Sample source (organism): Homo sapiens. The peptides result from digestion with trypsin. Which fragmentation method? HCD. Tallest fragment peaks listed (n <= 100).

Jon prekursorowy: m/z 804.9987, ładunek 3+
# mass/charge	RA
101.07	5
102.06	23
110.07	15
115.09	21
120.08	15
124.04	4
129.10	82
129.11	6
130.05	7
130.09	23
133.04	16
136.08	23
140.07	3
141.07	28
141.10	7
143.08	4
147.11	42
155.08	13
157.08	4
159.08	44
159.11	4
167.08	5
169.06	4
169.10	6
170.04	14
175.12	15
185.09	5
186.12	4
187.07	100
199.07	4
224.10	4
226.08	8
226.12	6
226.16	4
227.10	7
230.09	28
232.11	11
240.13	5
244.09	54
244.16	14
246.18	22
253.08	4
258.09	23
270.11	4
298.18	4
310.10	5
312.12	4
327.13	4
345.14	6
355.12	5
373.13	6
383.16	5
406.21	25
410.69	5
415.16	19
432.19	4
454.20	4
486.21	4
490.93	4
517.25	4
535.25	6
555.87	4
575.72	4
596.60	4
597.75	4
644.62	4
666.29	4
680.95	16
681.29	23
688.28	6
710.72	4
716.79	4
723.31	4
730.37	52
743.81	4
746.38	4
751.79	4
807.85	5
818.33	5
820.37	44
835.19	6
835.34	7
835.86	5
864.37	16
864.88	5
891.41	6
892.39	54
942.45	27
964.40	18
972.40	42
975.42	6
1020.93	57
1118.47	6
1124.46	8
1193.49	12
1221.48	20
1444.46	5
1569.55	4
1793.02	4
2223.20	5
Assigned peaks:
mz,ion
147.11,y(1)
246.18,y(2)
406.21,y(3)
535.25,y(4)
666.29,y(5)
723.31,y(6)
820.37,y(7)
410.69,y(7)++
891.41,y(8)
892.39,y(18)++
972.40,y(19)++
1020.93,y(20)++
187.07,b(2)
244.09,b(3)
373.13,b(4)
129.10,y(1)-H2O
130.09,y(1)-NH3
517.25,y(4)-H2O
169.06,b(2)-H2O
226.08,b(3)-H2O
355.12,b(4)-H2O
1124.46,b(13)-H2O
159.08,a(2)
345.14,a(4)
141.10,int. AP-CO
155.08,int. PG
169.10,int. AP
226.12,int. APG
227.10,int. EP
230.09,int. PC[Carbamidomethyl]-CO
258.09,int. PC[Carbamidomethyl]
415.16,int. PGME
102.06,imm. E
133.04,imm. C(cam)
136.08,imm. Y
Peptide call: GEGEPC[Carbamidomethyl]GGGGAGRGYC[Carbamidomethyl]APGMEC[Carbamidomethyl]VK
Estimated confidence: very strong
Monoisotopic mass: 2411.9715 Da; Cleavages seen: 13 of 23; Taxon: Homo sapiens; Precursor neutral mass: 2411.974 Da; Order not fixed by the main ion series: G1-E2, G7-C16